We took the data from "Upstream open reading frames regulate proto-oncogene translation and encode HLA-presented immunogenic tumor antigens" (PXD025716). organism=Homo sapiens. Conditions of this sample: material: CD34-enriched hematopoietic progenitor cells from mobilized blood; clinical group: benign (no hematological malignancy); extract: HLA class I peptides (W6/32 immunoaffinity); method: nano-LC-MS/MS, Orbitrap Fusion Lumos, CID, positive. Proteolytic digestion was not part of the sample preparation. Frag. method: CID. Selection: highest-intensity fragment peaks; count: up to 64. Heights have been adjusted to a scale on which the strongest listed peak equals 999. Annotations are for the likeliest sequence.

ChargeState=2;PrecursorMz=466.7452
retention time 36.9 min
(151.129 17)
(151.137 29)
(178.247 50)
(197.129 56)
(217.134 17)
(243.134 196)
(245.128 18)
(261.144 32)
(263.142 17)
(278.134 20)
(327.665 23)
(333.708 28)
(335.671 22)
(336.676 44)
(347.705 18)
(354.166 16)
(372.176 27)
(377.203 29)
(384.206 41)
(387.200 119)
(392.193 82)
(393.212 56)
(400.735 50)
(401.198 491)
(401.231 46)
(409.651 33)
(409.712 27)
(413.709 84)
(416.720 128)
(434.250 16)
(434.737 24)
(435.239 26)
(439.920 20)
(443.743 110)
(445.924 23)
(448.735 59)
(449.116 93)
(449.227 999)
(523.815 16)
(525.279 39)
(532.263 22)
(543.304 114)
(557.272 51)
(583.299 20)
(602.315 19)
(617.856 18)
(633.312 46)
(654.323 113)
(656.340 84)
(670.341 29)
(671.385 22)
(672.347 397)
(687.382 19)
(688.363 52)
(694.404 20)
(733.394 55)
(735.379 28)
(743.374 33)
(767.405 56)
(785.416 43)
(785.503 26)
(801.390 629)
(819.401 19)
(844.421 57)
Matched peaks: 217.134 [a2] | 243.134 [y2-H2O] | 245.128 [b2] | 261.144 [y2] | 336.676 [b6²⁺] | 372.176 [y3-H2O] | 384.206 [b3-NH3] | 392.193 [b7-H2O²⁺] | 393.212 [y7²⁺] | 401.198 [b7²⁺] | 401.231 [b3] | 525.279 [internal PRAAE] | 532.263 [y5] | 543.304 [b5] | 654.323 [internal PRAAEE] | 672.347 [b6] | 688.363 [y6] | 767.405 [y7-H2O] | 785.416 [y7] | 801.390 [b7]
Possible identities:
1) FPRAAEEL, probability 0.99
PTMs: none
Molecular formula: C42H65N11O13
Mass error: -0.5 ppm
Backbone bonds with an ion: 6 of 7
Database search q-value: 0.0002
Species: Homo sapiens